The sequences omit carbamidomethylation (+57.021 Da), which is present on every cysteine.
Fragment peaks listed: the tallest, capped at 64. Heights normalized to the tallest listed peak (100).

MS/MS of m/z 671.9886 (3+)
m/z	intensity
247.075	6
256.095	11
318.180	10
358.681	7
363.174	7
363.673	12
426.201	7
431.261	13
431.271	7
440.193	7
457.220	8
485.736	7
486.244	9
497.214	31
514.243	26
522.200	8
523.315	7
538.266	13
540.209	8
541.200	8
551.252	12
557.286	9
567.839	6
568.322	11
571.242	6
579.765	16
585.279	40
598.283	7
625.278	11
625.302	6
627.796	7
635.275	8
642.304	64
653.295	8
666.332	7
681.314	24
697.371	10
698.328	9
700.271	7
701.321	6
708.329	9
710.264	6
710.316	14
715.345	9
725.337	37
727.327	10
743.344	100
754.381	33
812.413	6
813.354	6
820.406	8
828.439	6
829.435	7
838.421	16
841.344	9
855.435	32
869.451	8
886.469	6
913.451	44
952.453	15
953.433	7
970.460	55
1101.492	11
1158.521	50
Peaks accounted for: none
Matches: unknown

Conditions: Taxonomy: Adineta vaga. Sample details: material: whole animal soluble protein extract. The sample was digested using trypsin. Spectrometer: timsTOF Pro.